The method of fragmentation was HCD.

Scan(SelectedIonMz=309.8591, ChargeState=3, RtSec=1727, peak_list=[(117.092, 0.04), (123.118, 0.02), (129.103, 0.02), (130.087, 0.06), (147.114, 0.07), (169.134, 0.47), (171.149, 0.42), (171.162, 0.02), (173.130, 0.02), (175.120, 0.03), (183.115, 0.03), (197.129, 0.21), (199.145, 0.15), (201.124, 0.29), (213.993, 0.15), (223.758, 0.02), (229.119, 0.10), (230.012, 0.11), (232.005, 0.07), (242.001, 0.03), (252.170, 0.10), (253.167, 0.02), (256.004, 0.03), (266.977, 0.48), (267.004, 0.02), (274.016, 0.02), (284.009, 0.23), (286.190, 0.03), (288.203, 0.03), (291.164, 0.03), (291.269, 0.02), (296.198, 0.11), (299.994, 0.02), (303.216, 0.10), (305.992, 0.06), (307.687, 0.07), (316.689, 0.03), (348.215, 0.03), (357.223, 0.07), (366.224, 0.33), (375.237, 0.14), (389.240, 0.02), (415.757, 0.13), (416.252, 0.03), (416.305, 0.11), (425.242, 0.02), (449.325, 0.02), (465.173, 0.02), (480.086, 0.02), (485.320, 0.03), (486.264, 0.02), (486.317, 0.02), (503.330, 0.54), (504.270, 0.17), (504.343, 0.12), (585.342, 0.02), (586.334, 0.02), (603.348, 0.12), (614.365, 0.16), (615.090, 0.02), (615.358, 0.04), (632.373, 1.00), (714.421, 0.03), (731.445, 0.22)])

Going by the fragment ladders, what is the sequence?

Precursor m/z 309.8591 at 3+ works out to 926.555 Da neutral mass.

y ladder as read from the C-terminus, with water plus a proton (19.018) as the base:
y1 147.114: +128.096 = K
y2 303.216: +156.102 = R
y3 416.305: +113.089 = L/I
y4 503.330: +87.025 = S
y5 632.373: +129.043 = E
y6 731.445: +99.072 = V
MH+ - last y ion: 196.12 = a mass that would fit P + V

b series, read from the N-terminus, beginning at a proton (1.007):
b2 197.129: +196.122 = a mass that would fit P + V
b3 296.198: +99.069 = V
b4 425.242: +129.044 = E

That gives <196.122>VESLRK; these steps do not settle the rest. Each L may be isoleucine.

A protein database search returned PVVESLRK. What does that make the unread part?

- PV: calculated 196.121, observed 196.122
Total: 926.555 Da calculated, 926.555 Da from the precursor.

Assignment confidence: very strong, 99%
Peak labels:
147.114	y1
303.216	y2
416.305	y3
503.330	y4
252.170	y4++
632.373	y5
316.689	y5++
731.445	y6
366.224	y6++
415.757	y7++
197.129	b2
296.198	b3
425.242	b4
129.103	y1-H2O
130.087	y1-NH3
286.190	y2-NH3
485.320	y4-H2O
614.365	y5-H2O
615.358	y5-NH3
307.687	y5-H2O++
714.421	y6-NH3
357.223	y6-H2O++
169.134	a2
171.149	internal VV-CO
173.130	internal SL-CO
183.115	internal SL-H2O
199.145	internal VV
201.124	internal SL
229.119	internal VE